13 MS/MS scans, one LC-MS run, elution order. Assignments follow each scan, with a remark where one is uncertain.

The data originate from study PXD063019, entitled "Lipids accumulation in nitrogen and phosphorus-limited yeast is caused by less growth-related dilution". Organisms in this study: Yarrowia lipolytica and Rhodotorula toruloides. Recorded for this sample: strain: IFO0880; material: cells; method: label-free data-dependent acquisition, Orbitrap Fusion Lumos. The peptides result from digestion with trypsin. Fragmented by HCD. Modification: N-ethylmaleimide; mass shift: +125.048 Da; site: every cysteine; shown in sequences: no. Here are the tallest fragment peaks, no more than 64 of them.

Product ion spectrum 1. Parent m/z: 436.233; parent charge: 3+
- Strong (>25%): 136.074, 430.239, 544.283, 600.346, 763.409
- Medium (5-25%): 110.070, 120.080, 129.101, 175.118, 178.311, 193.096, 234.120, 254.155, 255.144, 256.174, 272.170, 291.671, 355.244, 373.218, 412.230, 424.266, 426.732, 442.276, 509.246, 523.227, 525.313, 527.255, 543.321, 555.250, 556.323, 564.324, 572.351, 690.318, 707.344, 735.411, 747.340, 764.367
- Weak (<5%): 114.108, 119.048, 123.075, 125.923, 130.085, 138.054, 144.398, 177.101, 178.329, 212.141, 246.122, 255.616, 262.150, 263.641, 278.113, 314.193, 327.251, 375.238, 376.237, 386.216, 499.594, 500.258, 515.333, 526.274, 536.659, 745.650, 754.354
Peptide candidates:
1. RVVSTGYNGTPR - 0.99
Neutral mass: 1305.677 Da
Annotation: 600.35 -> b6 | 136.07 -> imm Y | 544.28 -> y5 | 430.24 -> y4 | 763.41 -> b7 | 527.26 -> y5-NH3 | 272.17 -> y2 | 735.41 -> a7 | 442.28 -> b4 | 572.35 -> a6 | 525.31 -> b5-H2O | 412.23 -> y4-H2O | 543.32 -> b5 | 424.27 -> b4-H2O | 690.32 -> y6-NH3 | 175.12 -> y1 | 355.24 -> b3 | 255.14 -> y2-NH3 | 707.34 -> y6 | 256.17 -> b2 | 764.37 -> y7 | 747.34 -> y7-NH3 | 373.22 -> y3 | 291.67 -> b6-H2O^2 | 120.08 -> b2-NH3^2 | 526.27 -> y5-H2O | 327.25 -> a3 | 278.11 -> int(YN) | 263.64 -> y5-H2O^2

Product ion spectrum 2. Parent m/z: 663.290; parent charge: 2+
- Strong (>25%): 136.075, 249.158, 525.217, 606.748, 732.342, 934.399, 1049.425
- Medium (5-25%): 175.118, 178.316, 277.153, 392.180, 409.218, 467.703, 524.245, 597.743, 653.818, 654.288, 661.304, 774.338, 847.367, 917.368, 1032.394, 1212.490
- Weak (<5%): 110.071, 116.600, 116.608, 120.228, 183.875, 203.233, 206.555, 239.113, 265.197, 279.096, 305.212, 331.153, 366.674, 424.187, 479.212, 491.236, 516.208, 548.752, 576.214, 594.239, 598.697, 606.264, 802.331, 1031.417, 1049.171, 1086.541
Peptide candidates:
1. LYDSDAHDSFR - 0.99
Source protein: RNB domain-containing protein (FGENESH: predicted gene_3.87, A0A0K3CB78); Neutral mass: 1324.565 Da
Annotation: 1049.43 -> y9 | 249.16 -> a2 | 606.75 -> y10^2 | 525.22 -> y9^2 | 934.40 -> y8 | 136.08 -> imm Y | 732.34 -> y6 | 467.70 -> y8^2 | 524.25 -> y4 | 661.30 -> y5 | 409.22 -> y3 | 847.37 -> y7 | 1212.49 -> y10 | 277.15 -> b2 | 654.29 -> prec-H2O^2 | 392.18 -> b3 | 175.12 -> y1 | 597.74 -> y10-H2O^2 | 917.37 -> b8 | 774.34 -> a7 | 1032.39 -> y9-NH3 | 110.07 -> imm H | 1031.42 -> y9-H2O | 594.24 -> b5 | 331.15 -> y5^2 | 279.10 -> int(YD) | 802.33 -> b7 | 516.21 -> y9-H2O^2 | 424.19 -> y7^2 | 366.67 -> y6^2 | 479.21 -> b4

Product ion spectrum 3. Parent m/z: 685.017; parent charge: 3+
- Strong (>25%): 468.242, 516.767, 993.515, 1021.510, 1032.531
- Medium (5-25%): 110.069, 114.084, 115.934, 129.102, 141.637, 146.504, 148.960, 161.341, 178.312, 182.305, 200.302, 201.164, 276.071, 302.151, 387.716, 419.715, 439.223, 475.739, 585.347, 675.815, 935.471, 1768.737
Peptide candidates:
1. GANRTPAPGGAAPPPPPM(+15.99)AGPR - 0.60
2. anything else - 0.40
Neutral mass: 2052.029 Da
Annotation: 516.77 -> y10^2 | 1021.51 -> b12 | 1032.53 -> y10 | 993.52 -> a12 | 468.24 -> y9^2 | 419.72 -> y8^2 | 935.47 -> y9 | 387.72 -> y8-CH4SO^2 | 475.74 -> b11^2

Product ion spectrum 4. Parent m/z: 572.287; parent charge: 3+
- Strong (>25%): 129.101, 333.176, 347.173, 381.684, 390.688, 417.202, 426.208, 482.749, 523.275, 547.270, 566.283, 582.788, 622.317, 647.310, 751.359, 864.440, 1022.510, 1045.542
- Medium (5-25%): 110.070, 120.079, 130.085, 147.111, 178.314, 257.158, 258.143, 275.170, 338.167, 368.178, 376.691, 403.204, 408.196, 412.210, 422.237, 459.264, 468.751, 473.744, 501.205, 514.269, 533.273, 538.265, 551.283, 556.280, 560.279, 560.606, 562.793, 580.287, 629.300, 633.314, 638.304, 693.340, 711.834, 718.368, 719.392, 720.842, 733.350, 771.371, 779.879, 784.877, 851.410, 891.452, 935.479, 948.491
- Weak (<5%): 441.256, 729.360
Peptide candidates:
1. GVQRDHSALEAEFQK - 0.99
Neutral mass: 1713.839 Da
Annotation: 566.28 -> prec-H2O^3 | 347.17 -> b6^2 | 647.31 -> b12^2 | 426.21 -> b8^2 | 864.44 -> y7 | 417.20 -> b8-H2O^2 | 547.27 -> b10^2 | 751.36 -> y6 | 390.69 -> b7^2 | 582.79 -> b11^2 | 129.10 -> a2 | 381.68 -> b7-H2O^2 | 1022.51 -> y9 | 622.32 -> y5 | 482.75 -> b9^2 | 935.48 -> y8 | 556.28 -> b5 | 638.30 -> b12-H2O^2 | 693.34 -> b6 | 147.11 -> y1 | 422.24 -> y3 | 120.08 -> imm F | 538.27 -> b5-H2O | 258.14 -> y2-NH3 | 779.88 -> y13^2 | 338.17 -> b6-H2O^2 | 533.27 -> y4-H2O | 580.29 -> y10^2 | 130.09 -> y1-NH3 | 473.74 -> b9-H2O^2 | 771.37 -> y13-NH3^2 | 784.88 -> b14^2 | 275.17 -> y2 | 257.16 -> a3 | 110.07 -> imm H | 720.84 -> b13^2 | 851.41 -> b8 | 711.83 -> b13-H2O^2 | 551.28 -> y4 | 733.35 -> y6-H2O | 441.26 -> b4

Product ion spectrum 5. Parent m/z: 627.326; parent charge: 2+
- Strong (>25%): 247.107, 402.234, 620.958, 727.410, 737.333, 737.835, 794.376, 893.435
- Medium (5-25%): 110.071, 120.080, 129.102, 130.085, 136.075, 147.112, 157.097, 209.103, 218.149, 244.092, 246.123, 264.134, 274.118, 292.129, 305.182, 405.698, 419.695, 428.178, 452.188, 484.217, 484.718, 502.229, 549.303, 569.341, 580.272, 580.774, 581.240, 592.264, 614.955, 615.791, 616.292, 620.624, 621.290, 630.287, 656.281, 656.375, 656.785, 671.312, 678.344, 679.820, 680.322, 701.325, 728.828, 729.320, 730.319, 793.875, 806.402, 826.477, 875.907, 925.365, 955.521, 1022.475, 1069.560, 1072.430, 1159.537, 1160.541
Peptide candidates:
1. SPNEVASPSIPR - 0.90
Source protein: BY PROTMAP: gi|472583441|gb|EMS21074.1| putative glucose receptor Git3 [Rhodosporidium toruloides NP11] gi|647396801|emb|CDR39361.1| RHTO0S04e04324g1_1 [Rhodosporidium toruloides] (FGENESH: predicted gene_9.181, A0A0K3CGY3); Neutral mass: 1252.637 Da
Annotation: 727.41 -> y7 | 580.27 -> b6-H2O | 826.48 -> y8 | 428.18 -> b4 | 656.38 -> y6 | 569.34 -> y5 | 1069.56 -> y10 | 955.52 -> y9 | 157.10 -> a2
Looks chimeric with: QYIDQAHESGAEFPSAK, 3+, precursor 626.63. Ions: 147.11 -> y1 | 218.15 -> y2 | 292.13 -> b2 | 305.18 -> y3 | 402.23 -> y4 | 549.30 -> y5 | 678.34 -> y6 | 806.40 -> y8 | 893.44 -> y9 | 1022.48 -> y10 | 1159.54 -> y11

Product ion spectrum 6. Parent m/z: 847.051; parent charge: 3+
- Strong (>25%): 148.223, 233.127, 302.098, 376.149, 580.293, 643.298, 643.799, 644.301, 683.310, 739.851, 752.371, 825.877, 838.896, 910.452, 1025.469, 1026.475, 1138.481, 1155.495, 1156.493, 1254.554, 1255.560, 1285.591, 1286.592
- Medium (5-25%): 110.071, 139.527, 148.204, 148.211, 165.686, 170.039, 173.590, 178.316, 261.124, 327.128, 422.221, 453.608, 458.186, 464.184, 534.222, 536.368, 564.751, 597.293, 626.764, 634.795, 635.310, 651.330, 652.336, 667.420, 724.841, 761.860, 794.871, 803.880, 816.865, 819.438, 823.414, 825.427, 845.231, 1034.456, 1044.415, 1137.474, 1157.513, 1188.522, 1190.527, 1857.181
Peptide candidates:
1. ADDATGAESHSLVPYDSATASASTSK - 0.90
Source protein: Proteophosphoglycan ppg4 (FGENESH: predicted gene_6.334, A0A0K3CK08); Neutral mass: 2538.131 Da
Annotation: 376.15 -> int(PYD) | 1254.55 -> b13 | 1026.48 -> y11 M+1 | 1285.59 -> y13 | 1156.49 -> b12 M+1 | 643.30 -> y13^2 | 1025.47 -> y11 | 302.10 -> b3 | 1155.50 -> b12 | 910.45 -> y10 | 752.37 -> y8 | 580.29 -> y6 | 823.41 -> y9 | 651.33 -> y7 | 110.07 -> imm H | 1188.52 -> y12 | 534.22 -> int(PYDSA) | 634.80 -> y13-NH3^2 | 422.22 -> y4 | 1137.47 -> b12-H2O

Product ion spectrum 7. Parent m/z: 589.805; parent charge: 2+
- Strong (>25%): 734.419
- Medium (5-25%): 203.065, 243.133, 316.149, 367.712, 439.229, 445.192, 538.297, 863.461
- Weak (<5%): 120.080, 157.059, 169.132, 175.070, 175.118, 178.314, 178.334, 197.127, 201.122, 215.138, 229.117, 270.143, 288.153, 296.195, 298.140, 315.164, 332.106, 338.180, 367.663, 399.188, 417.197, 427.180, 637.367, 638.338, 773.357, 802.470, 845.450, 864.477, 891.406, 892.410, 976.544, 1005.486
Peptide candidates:
1. SDLEPVVTYR - 0.99
Neutral mass: 1177.595 Da
Annotation: 734.42 -> y6 | 316.15 -> b3 | 863.46 -> y7 | 367.71 -> y6^2 | 538.30 -> y4 | 243.13 -> int(LE) | 203.07 -> b2 | 445.19 -> b4 | 439.23 -> y3 | 976.54 -> y8 | 215.14 -> int(LE-CO) | 637.37 -> y5 | 197.13 -> int(PV) | 175.12 -> y1 | 845.45 -> y7-H2O | 417.20 -> a4 | 169.13 -> int(PV-CO) | 288.15 -> a3 | 201.12 -> int(VT) | 229.12 -> int(DL) | 175.07 -> a2 | 427.18 -> b4-H2O | 298.14 -> b3-H2O | 296.20 -> int(PVV) | 338.18 -> y2

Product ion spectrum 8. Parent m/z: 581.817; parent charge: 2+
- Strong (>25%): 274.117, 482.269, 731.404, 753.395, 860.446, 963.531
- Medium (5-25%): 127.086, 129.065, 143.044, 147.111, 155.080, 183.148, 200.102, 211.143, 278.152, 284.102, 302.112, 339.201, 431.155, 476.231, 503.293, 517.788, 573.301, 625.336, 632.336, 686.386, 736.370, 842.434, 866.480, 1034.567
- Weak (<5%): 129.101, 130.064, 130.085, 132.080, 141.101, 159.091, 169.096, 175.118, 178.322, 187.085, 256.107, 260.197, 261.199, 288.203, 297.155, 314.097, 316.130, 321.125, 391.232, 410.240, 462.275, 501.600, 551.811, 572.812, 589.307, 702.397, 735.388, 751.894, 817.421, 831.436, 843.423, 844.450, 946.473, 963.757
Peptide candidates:
1. GAAPIQYAIMK - 0.99
Neutral mass: 1161.619 Da
Annotation: 482.27 -> y8^2 | 963.53 -> y8 | 753.40 -> y6 | 517.79 -> y9^2 | 183.15 -> int(PI-CO) | 866.48 -> y7 | 129.07 -> b2 | 625.34 -> y5 | 200.10 -> b3 | 211.14 -> int(PI) | 339.20 -> int(PIQ) | 278.15 -> y2 | 573.30 -> prec-NH3^2 | 147.11 -> y1 | 736.37 -> y6-NH3 | 686.39 -> int(PIQYAI) | 1034.57 -> y9 | 462.28 -> y4 | 572.81 -> prec-H2O^2 | 391.23 -> y3 | 129.10 -> y1-H2O | 130.09 -> y1-NH3 | 169.10 -> int(AP) | 410.24 -> b5 | 297.16 -> b4 | 141.10 -> int(AP-CO)
Looks chimeric with: DWEVENTLR, 2+, precursor 581.28. Ions: 175.12 -> y1 | 288.20 -> y2 | 302.11 -> b2 | 431.16 -> b3 | 503.29 -> y4 | 632.34 -> y5 | 731.40 -> y6 | 860.45 -> y7

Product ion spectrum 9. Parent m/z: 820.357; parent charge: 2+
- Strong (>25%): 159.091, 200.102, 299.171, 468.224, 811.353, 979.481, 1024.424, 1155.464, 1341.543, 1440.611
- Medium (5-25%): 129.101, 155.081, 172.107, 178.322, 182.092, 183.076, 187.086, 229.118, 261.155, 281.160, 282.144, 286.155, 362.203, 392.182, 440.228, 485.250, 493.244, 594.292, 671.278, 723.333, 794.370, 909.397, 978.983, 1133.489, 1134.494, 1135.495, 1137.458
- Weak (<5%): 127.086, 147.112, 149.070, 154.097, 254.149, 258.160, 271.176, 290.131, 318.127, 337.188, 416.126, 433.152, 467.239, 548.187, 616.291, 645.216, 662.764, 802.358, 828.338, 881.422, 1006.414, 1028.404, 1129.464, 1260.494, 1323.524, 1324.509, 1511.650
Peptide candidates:
1. QAVWMDDAETMTNK - 0.99
Neutral mass: 1638.699 Da
Annotation: 1341.54 -> y11 | 1155.46 -> y10 | 811.35 -> prec-H2O^2 | 1024.42 -> y9 | 299.17 -> b3 | 200.10 -> b2 | 1440.61 -> y12 | 159.09 -> imm W | 468.22 -> b4-NH3 | 594.29 -> y5 | 172.11 -> a2 | 909.40 -> y8 | 794.37 -> y7 | 182.09 -> b2-H2O | 362.20 -> y3 | 281.16 -> b3-H2O | 723.33 -> y6 | 282.14 -> b3-NH3 | 261.16 -> y2 | 493.24 -> y4 | 286.16 -> int(VW) | 671.28 -> y11^2 | 129.10 -> y1-H2O | 485.25 -> b4 | 183.08 -> b2-NH3 | 1137.46 -> y10-H2O | 1323.52 -> y11-H2O | 662.76 -> y11-NH3^2 | 1006.41 -> y9-H2O | 290.13 -> int(WM-CO) | 1511.65 -> y13 | 271.18 -> a3 | 467.24 -> b4-H2O | 258.16 -> int(VW-CO) | 1260.49 -> b11-H2O | 147.11 -> y1 | 433.15 -> int(WMD) | 1028.40 -> b9-H2O | 828.34 -> b7-H2O | 318.13 -> int(WM) | 1324.51 -> y11-NH3 | 1129.46 -> b10-H2O | 616.29 -> b5

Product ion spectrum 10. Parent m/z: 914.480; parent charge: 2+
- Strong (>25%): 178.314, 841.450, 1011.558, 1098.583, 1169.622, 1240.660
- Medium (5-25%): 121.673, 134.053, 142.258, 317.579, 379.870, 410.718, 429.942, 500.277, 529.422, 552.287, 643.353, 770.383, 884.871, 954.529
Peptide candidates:
1. ASASASLAASGLPTPVGGASR - 0.90
Neutral mass: 1826.945 Da
Annotation: 841.45 -> y9 | 1011.56 -> y11 | 1169.62 -> y13 | 1098.58 -> y12 | 1240.66 -> y14 | 643.35 -> y7 | 954.53 -> y10

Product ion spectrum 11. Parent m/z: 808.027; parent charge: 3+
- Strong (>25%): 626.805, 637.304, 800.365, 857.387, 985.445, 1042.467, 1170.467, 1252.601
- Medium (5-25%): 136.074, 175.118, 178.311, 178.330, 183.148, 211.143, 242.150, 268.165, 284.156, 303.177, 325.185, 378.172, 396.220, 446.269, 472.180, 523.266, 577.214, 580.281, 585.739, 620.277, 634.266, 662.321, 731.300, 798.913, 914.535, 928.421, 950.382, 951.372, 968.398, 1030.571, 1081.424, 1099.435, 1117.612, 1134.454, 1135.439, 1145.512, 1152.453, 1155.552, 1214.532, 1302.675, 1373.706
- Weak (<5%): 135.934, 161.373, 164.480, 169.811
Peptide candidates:
1. EGSSFSTASNMAPLGGAGYGGGYGAR - 0.99
Neutral mass: 2421.059 Da
Annotation: 626.81 -> y14^2 | 1252.60 -> y14 | 1042.47 -> y12 | 857.39 -> y9 | 637.30 -> y7 | 985.45 -> y11 | 1170.47 -> b12 | 800.37 -> y8 | 1155.55 -> y13 | 928.42 -> y10 | 183.15 -> int(PL-CO) | 968.40 -> b10 | 580.28 -> y6 | 136.07 -> imm Y | 1152.45 -> b12-H2O | 268.17 -> int(PLG) | 1099.44 -> b11 | 1081.42 -> b11-H2O | 662.32 -> y15^2 | 211.14 -> int(PL) | 950.38 -> b10-H2O | 325.19 -> int(PLGG) | 951.37 -> b10-NH3 | 620.28 -> y7-NH3 | 303.18 -> y3 | 175.12 -> y1 | 523.27 -> y5 | 396.22 -> int(PLGGA)

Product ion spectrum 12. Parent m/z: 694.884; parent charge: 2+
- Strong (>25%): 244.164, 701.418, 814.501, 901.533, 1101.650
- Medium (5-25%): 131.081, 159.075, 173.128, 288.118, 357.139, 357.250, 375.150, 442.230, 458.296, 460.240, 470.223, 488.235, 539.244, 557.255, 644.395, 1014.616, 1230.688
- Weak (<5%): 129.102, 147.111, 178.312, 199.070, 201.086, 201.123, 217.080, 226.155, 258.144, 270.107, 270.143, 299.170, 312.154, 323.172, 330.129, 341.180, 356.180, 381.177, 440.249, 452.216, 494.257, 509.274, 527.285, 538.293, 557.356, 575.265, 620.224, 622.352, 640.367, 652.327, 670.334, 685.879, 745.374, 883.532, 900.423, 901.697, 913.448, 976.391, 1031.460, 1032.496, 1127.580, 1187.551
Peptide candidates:
1. SAESISLGSVTLPK - 0.99
Source protein: RNA pol II accessory factor, Cdc73 family-domain containing protein (FGENESH: predicted gene_15.227, A0A0K3CRG5); Neutral mass: 1387.753 Da
Annotation: 901.53 -> y9 | 701.42 -> y7 | 244.16 -> y2 | 1101.65 -> y11 | 814.50 -> y8 | 357.14 -> b4-H2O | 159.08 -> b2 | 1014.62 -> y10 | 470.22 -> b5-H2O | 375.15 -> b4 | 288.12 -> b3 | 131.08 -> a2 | 488.24 -> b5 | 644.40 -> y6 | 460.24 -> a5 | 557.26 -> b6-H2O | 1230.69 -> y12 | 357.25 -> y3 | 173.13 -> int(SI-CO) | 458.30 -> y4 | 575.27 -> b6 | 670.33 -> b7-H2O | 201.12 -> int(SI) | 270.11 -> b3-H2O | 199.07 -> int(ES-H2O) | 217.08 -> int(ES) | 129.10 -> y1-H2O | 685.88 -> prec-H2O^2 | 258.14 -> int(SLG) | 1127.58 -> b12-H2O | 201.09 -> int(AE) | 883.53 -> y9-H2O | 226.16 -> y2-H2O | 147.11 -> y1 | 745.37 -> b8

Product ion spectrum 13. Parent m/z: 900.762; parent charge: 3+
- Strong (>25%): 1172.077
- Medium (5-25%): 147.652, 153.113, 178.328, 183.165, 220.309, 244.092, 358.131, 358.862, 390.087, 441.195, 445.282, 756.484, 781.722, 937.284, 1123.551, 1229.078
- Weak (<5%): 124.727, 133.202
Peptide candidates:
1. DQNPPSTSSSGSSGEDGGPTVFVLLHK - 0.60
2. anything else - 0.40
Neutral mass: 2699.264 Da
Annotation: 1172.08 -> y24^2 | 244.09 -> b2 | 1123.55 -> y23^2 | 781.72 -> y24^3 | 1229.08 -> y25^2 | 358.13 -> b3 | 756.48 -> y6